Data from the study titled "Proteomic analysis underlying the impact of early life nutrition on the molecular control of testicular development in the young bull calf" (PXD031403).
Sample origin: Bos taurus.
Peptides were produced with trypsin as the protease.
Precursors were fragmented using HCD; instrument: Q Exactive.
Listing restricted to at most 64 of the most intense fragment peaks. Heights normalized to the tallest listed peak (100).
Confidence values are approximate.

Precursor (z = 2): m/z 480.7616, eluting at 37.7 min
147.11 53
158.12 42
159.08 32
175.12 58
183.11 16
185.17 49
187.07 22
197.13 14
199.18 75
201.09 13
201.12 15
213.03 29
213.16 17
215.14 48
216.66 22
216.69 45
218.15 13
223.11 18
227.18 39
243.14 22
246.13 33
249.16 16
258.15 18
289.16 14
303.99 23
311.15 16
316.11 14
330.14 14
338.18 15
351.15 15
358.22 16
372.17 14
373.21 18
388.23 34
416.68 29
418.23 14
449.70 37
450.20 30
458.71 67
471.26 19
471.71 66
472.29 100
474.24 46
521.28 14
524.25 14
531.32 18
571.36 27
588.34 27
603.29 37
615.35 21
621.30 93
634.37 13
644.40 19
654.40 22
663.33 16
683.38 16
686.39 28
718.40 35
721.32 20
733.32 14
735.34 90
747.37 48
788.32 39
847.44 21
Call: LEM(ox)VPISR (prob. 0.99)
Mass error: -2.5 ppm | Bonds covered: 5 of 7 | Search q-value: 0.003 | Source protein: Tether containing UBX domain for GLUT4 (ASPSCR1, A5PK76) | Neutral mass: 959.509 Da | Residues whose order the peaks leave open: P5-S7
Fragment matches:
175.12 → y(1)+
215.14 → a(2)+
243.14 → b(2)+
472.29 → y(4)+
571.36 → y(5)+
654.40 → y(6)-CH4SO+
718.40 → y(6)+
847.44 → y(7)+